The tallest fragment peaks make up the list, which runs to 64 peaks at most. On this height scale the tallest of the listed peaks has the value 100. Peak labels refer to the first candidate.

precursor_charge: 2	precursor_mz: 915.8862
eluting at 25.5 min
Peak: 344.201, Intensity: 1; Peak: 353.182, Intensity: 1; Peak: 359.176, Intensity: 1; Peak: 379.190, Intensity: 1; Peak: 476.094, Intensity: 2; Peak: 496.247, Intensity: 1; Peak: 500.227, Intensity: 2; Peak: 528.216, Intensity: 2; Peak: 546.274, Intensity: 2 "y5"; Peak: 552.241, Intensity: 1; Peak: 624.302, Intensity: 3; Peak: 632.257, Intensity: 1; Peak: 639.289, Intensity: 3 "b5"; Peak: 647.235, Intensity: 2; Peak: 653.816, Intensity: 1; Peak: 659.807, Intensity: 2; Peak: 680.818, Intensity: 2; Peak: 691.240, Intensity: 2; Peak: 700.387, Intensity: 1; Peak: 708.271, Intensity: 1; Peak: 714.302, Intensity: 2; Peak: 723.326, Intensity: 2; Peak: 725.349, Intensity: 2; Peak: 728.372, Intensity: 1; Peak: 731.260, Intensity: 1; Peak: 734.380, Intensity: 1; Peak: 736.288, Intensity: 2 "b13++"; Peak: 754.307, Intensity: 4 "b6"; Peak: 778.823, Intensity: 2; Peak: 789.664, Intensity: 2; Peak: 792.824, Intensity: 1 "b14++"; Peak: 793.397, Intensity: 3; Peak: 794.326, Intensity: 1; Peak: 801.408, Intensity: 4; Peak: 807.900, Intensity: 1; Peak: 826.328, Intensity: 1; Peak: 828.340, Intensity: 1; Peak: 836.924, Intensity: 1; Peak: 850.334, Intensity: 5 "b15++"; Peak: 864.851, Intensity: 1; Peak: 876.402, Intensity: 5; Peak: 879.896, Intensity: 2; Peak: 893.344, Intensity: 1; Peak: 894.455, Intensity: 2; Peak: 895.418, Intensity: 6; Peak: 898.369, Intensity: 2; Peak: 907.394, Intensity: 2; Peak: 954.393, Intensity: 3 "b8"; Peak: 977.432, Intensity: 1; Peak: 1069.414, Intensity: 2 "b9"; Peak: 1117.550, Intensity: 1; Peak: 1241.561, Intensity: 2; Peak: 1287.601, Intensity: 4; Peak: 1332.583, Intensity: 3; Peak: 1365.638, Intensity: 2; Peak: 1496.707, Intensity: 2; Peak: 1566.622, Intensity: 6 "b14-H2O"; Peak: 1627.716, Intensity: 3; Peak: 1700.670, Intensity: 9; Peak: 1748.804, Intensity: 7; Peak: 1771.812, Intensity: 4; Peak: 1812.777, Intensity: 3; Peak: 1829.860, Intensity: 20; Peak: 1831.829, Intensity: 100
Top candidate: SYKMEDEADSEEGLDL
Est. probability: 90%
PTMs: none; Chemical formula: C75H115N17O34S; Theoretical neutral mass: 1829.7513 Da; Precursor error: +3.6 ppm; Intensity explained: 11%; Bond coverage: 8 of 15; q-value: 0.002; Precursor neutral mass: 1829.758 Da; Order not fixed by the main ion series: S1-E5, E7-A8, S10-E11, E12-G13

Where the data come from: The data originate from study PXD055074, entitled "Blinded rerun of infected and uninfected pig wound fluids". Sampled organism(s): Sus scrofa domesticus. Recorded for this sample: material: wound fluid from dressing; time: 24 hours post infection (day 1); extract: endogenous peptides (30 kDa filtrate). Digestion: trypsin. Spectrometer: timsTOF HT.